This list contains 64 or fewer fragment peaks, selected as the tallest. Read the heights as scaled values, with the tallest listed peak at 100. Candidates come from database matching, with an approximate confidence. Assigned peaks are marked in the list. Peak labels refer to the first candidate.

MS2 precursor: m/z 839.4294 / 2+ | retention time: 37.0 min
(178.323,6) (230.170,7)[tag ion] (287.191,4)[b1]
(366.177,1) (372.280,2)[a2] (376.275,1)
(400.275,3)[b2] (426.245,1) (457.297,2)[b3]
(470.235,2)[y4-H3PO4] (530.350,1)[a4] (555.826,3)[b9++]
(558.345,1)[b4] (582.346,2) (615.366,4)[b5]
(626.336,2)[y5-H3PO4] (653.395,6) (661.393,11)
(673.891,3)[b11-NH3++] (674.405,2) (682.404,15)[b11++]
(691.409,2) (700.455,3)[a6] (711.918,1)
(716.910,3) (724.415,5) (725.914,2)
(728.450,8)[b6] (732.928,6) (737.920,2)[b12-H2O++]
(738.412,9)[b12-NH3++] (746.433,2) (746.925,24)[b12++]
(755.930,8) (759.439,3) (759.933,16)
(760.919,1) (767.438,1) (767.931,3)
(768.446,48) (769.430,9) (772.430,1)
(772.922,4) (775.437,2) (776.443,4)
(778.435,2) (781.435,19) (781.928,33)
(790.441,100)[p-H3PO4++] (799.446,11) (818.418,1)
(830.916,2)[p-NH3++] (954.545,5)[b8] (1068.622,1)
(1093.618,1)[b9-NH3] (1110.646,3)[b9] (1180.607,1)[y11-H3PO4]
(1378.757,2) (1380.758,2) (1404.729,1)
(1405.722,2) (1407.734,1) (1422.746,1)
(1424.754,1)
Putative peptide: (+229.16)-GLGTGLPERPRES(+79.97)
P(correct): 99%
Modified residues: a TMT 6/10/11-plex tag on the N-terminus and phosphorylation on S13
Calculated mass: 1676.8450 Da
Precursor error: -0.4 ppm
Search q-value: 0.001
Protein match: Junctophilin-2 (Jph2, Q9ET78)
Taxon: Mus musculus
Precursor neutral mass: 1676.844 Da
Residues whose order the peaks leave open: P7-E8, P10-R11

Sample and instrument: In terms of species, the sample is from Mus musculus. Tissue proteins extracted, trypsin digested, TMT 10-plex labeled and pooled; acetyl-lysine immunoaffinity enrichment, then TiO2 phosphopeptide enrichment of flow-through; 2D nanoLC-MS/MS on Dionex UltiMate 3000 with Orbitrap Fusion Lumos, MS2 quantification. Digestion protease: trypsin. The mass spectrometer was Orbitrap Fusion Lumos.